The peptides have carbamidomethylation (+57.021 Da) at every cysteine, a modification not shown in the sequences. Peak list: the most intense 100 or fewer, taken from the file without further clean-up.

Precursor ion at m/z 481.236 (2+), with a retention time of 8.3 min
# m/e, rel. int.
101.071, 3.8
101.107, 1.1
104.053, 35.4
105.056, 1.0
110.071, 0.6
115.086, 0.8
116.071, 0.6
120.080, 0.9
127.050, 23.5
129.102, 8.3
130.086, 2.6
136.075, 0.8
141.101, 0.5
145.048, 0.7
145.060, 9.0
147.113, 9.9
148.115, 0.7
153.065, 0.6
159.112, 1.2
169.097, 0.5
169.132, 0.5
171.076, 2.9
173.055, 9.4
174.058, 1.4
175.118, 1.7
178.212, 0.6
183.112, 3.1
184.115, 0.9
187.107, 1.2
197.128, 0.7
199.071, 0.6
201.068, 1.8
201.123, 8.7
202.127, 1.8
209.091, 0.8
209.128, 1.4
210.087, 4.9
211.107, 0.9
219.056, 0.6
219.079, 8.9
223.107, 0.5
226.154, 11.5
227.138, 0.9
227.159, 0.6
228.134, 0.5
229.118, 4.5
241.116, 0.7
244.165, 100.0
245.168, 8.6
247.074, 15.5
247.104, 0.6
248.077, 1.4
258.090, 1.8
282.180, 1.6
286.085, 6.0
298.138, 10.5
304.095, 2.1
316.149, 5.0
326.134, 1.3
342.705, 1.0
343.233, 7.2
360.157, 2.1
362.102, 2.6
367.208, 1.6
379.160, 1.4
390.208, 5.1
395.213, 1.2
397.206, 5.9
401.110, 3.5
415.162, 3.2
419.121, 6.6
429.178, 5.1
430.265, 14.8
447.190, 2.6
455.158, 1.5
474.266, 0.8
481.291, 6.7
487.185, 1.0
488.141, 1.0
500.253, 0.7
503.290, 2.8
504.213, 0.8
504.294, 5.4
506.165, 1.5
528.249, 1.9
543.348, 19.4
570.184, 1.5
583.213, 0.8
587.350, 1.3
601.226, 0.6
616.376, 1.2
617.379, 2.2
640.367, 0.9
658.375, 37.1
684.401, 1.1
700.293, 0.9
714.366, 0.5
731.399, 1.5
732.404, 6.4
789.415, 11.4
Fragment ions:
- imm. K, 101.107
- imm. M, 104.053
- imm. M M+1, 105.056
- y1-H2O, 129.102
- y1-NH3, 130.086
- a2, 145.060
- y1, 147.113
- y1 M+1, 148.115
- internal-SV-CO, 159.112
- internal-SV-H2O, 169.097
- internal-VP-CO, 169.132
- b2, 173.055
- b2 M+1, 174.058
- internal-IS-H2O, 183.112
- internal-IS-H2O M+1, 184.115
- internal-SV, 187.107
- internal-VP, 197.128
- internal-IS, 201.123
- internal-IS M+1, 202.127
- internal-DM-CO, 219.079
- y2-H2O, 226.154
- y2-NH3, 227.138
- y2-H2O M+1, 227.159
- internal-DI, 229.118
- y2, 244.165
- y2 M+1, 245.168
- internal-DM, 247.074
- internal-DM M+1, 248.077
- b3-H2O, 286.085
- internal-DIS-H2O, 298.138
- b3, 304.095
- internal-DIS, 316.149
- y3, 343.233
- internal-MDI, 360.157
- internal-DMD, 362.102
- y7^2, 395.213
- b4-H2O, 401.110
- b4, 419.121
- y4, 430.265
- internal-MDIS, 447.190
- y5, 543.348
- b6-H2O, 601.226
- y6-H2O, 640.367
- y6, 658.375
- b7-H2O, 700.293
- y7, 789.415
Candidates:
1) GDMDISVPK | 0.99
PTMs: none | Calculated mass: 960.4586 Da | Intensity explained: 76% | Backbone bonds with an ion: 7 of 8 | Precursor neutral mass: 960.457 Da

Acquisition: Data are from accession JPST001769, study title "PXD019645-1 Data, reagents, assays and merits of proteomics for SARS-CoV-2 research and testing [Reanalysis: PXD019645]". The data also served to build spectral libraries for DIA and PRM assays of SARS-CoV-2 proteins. Proteins were cut into peptides with trypsin. Instrument used: Orbitrap Fusion Lumos.